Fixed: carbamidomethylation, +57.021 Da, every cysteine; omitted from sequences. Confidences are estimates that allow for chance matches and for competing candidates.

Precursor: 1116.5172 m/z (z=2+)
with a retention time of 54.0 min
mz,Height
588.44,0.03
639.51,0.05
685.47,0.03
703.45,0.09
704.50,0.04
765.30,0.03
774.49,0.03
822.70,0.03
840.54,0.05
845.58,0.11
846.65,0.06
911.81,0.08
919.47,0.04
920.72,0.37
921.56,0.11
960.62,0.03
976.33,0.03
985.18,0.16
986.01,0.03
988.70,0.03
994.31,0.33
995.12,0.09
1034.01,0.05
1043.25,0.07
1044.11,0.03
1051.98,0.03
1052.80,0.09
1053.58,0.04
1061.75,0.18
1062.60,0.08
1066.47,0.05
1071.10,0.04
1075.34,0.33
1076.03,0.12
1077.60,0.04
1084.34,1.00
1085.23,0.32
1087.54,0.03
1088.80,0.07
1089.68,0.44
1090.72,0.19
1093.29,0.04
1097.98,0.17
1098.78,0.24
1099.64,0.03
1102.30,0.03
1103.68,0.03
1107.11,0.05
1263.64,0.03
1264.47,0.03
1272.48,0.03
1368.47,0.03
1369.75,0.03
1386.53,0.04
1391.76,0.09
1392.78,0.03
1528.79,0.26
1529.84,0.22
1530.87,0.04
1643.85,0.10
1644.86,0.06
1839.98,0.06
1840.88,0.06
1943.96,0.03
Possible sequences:
* M[Oxidation]PFPVN[Deamidated]HGASSEDSLLQDAAK selected as M+1	favoured, 80%
* M[Oxidation]PFPVN[Deamidated]HGASSEDSLLQ[Deamidated]DAAK	outside chance, 5%
A deamidated peptide is hard to tell from a heavier isotope of the unmodified one.
Species: Mus musculus
Explained peaks, taking the likeliest candidate: 588.44 -> b5; 685.47 -> b6-H2O; 703.45 -> b6; 704.50 -> b6 isotope; 822.70 -> y16++; 840.54 -> b7; 845.58 -> y8; 846.65 -> y8 isotope; 911.81 -> y18-H2O++; 920.72 -> y18++; 960.62 -> y9; 985.18 -> y19-H2O++; 994.31 -> y19++; 1089.68 -> y10; 1090.72 -> y10 isotope; 1107.11 -> precursor-H2O++; 1263.64 -> y12; 1264.47 -> y12 isotope; 1369.75 -> b13-NH3; 1386.53 -> b13; 1391.76 -> y14; 1392.78 -> y14 isotope; 1528.79 -> y15; 1529.84 -> y15 isotope; 1643.85 -> y16; 1644.86 -> y16 isotope; 1839.98 -> y18; 1840.88 -> y18 isotope

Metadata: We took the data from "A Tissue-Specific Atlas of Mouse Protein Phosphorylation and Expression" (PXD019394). This one is from Mus musculus. The sample was digested using trypsin. Tandem mass spectra were obtained on LTQ Orbitrap by means of CID fragmentation. Expect fragment mass errors of up to 0.5 m/z.